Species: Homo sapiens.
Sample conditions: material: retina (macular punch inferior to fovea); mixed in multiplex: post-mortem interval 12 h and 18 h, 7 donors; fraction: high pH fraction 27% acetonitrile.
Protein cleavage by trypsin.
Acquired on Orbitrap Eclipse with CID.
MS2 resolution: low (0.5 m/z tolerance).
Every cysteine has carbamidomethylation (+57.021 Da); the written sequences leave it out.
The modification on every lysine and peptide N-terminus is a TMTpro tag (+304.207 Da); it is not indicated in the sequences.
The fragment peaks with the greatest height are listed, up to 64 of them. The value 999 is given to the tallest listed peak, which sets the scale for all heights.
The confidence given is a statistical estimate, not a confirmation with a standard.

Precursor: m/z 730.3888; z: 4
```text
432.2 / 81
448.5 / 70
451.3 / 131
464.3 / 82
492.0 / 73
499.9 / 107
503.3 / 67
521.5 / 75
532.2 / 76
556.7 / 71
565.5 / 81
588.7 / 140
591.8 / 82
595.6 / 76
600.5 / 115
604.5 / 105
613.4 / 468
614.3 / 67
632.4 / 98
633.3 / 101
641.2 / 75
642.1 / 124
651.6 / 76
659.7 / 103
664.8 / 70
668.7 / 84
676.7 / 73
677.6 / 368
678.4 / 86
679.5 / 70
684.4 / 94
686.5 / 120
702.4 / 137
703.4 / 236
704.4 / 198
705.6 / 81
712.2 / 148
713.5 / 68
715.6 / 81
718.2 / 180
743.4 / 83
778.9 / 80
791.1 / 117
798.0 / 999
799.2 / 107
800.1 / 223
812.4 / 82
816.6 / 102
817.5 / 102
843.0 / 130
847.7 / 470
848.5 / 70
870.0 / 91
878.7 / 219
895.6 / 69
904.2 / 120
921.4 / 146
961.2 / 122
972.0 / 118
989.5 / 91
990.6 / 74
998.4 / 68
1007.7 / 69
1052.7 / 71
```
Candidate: ESYQDANLVFEEFARHNLK (confidence 0.99)
Calculated monoisotopic mass: 2917.5220 Da; Error: +1.4 ppm; Intensity explained: 33%; Backbone bonds with an ion: 9 of 18; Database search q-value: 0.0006; Protein: S-arrestin (SAG, P10523); Protein positions: 370-388; Protein's organism: Homo sapiens; Neutral mass: 2917.526 Da
Fragment ions: y1 451.3, b2-H2O 503.3, y7++ 595.6, b8++ 613.4, b3 684.4, y10++ 798.0, b4 812.4, y11++ 847.7, y12++ 904.2, y13++ 961.2, b6 998.4, b15++ 1052.7